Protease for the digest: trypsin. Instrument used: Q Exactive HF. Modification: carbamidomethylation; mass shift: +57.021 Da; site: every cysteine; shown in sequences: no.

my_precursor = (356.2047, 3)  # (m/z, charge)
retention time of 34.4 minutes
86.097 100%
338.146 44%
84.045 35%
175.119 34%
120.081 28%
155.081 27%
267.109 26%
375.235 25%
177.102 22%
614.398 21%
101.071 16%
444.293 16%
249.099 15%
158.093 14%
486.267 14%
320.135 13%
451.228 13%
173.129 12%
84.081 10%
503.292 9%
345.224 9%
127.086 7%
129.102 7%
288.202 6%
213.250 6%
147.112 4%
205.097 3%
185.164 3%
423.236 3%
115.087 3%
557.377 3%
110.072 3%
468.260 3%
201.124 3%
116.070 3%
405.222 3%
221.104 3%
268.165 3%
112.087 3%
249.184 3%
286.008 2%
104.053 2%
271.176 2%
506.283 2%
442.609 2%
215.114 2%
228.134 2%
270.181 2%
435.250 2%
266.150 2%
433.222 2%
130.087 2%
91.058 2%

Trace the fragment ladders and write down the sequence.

Precursor record: m/z 356.2047 | charge 3+ | neutral mass 1065.592 Da.

y fragments, read from the C-terminus, starting with one water and one proton (19.018):
y1 175.119: +156.101 = R
y2 288.202: +113.083 = L/I
y3 375.235: +87.033 = S
y4 503.292: +128.057 = Q
Going from the last y ion to the whole peptide (MH+): 563.31 = residues not identified by this step

Starting from a proton (1.007), the b series reads from the N-terminus:
b2 267.109: +266.102 = a gap, perhaps E + H
b3 338.146: +71.037 = A
b4 451.228: +113.082 = L/I

Joining the ladders at b 451.228 and y 503.292: 113.09 = L/I

Result: [266.102]ALLQSLR, incomplete where a mass is shown. Mass does not tell L from I, so L stands for either.

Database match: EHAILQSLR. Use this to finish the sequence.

Gap 266.102 -> EH (266.102)
Calculated mass 1065.593 Da; observed 1065.592 Da.

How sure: 99%
Ion assignments: 86.097 = imm. L/I, 338.146 = b3, 84.045 = imm. E-H2O, 175.119 = y1, 267.109 = b2, 375.235 = y3, 101.071 = imm. Q, 249.099 = b2-H2O, 158.093 = y1-NH3, 486.267 = y4-NH3, 320.135 = b3-H2O, 451.228 = b4, 173.129 = int(SL-CO), 503.292 = y4, 288.202 = y2, 423.236 = a4, 110.072 = imm. H, 201.124 = int(SL), 112.087 = imm. R-NH3, 271.176 = y2-NH3, 433.222 = b4-H2O